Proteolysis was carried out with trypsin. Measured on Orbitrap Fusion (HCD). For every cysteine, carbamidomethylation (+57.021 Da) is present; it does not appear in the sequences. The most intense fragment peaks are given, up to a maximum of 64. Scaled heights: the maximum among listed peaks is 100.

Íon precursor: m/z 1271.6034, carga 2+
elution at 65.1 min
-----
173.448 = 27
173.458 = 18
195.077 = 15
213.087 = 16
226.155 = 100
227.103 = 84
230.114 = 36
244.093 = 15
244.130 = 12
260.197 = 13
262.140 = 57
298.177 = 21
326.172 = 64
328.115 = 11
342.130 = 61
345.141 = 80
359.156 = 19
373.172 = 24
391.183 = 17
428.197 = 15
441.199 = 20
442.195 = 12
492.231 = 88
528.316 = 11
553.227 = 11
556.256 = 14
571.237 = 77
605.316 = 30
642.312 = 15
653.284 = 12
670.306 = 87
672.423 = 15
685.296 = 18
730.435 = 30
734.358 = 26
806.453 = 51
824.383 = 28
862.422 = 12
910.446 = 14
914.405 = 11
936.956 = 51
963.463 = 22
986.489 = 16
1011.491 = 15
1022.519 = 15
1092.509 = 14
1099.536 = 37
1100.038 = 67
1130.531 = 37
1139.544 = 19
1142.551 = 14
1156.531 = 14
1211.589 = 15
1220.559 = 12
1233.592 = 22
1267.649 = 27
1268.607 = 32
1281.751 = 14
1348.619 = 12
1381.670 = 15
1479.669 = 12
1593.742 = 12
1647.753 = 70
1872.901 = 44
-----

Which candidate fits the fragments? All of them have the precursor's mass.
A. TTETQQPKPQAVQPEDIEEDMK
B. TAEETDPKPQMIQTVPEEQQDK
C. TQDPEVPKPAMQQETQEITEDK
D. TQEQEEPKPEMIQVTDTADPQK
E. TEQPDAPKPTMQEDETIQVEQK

Which one? C, TQDPEVPKPAMQQETQEITEDK.

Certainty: 99%
Interpreted peaks: [(213.087, "b2-NH3"), (226.155, "PK internal"), (227.103, "PE internal"), (230.114, "b2"), (244.093, "QD internal"), (244.130, "y2-H2O"), (262.140, "y2"), (326.172, "PEV internal"), (328.115, "b3-NH3"), (342.130, "DPE internal"), (345.141, "b3"), (359.156, "QET internal"), (373.172, "y3-H2O"), (391.183, "y3"), (428.197, "PAMQ internal"), (441.199, "DPEV internal"), (442.195, "b4"), (492.231, "y4"), (553.227, "b5-H2O"), (556.256, "PAMQQ internal"), (571.237, "b5"), (605.316, "y5"), (642.312, "a6"), (653.284, "b6-NH3"), (670.306, "b6"), (685.296, "PAMQQE internal"), (734.358, "y6"), (824.383, "y14(2+)"), (862.422, "y7"), (936.956, "y16(2+)"), (963.463, "y8"), (986.489, "y17(2+)"), (1092.509, "y9"), (1099.536, "y19(2+)"), (1100.038, "y19(2+)+i"), (1220.559, "y10"), (1348.619, "y11"), (1479.669, "y12"), (1647.753, "y14"), (1872.901, "y16")]